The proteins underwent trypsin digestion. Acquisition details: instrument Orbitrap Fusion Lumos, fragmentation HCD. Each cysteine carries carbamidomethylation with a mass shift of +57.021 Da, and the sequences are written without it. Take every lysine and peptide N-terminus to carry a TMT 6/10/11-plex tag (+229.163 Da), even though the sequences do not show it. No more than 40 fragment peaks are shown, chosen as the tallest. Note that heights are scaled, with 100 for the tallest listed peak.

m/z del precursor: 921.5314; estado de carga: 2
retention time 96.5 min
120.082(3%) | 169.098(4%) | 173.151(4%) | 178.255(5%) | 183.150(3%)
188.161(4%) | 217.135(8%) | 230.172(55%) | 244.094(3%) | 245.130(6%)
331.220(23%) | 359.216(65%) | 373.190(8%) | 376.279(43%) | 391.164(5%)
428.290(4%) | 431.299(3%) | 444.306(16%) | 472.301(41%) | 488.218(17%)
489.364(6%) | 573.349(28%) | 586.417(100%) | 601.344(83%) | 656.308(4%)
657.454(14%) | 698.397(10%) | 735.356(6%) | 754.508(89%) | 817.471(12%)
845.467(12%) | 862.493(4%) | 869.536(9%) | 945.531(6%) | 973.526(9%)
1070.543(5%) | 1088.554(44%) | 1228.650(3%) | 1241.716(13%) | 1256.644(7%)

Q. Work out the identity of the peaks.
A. 120.082 (immonium F), 169.098 (PA internal), 217.135 (PF-CO internal), 230.172 (tag ion), 244.094 (QD internal), 245.130 (PF internal), 331.220 (a1), 359.216 (b1), 373.190 (PFQ internal), 376.279 (y1), 391.164 (FQD internal), 444.306 (a2), 472.301 (b2), 488.218 (PFQD internal), 489.364 (y2), 573.349 (a3), 586.417 (y3), 601.344 (b3), 656.308 (PFQDPA internal), 657.454 (y4), 698.397 (b4), 754.508 (y5), 817.471 (a5), 845.467 (b5), 869.536 (y6), 945.531 (a6), 973.526 (b6), 1070.543 (b7-H2O), 1088.554 (b7), 1228.650 (a9), 1241.716 (y9), 1256.644 (b9)

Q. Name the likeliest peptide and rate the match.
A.
1. ELEPFQDPAPLK 0.99

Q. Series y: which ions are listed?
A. y1, y2, y3, y4, y5, y6 and y9.

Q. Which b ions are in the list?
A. b1, b2, b3, b4, b5, b6, b7 and b9.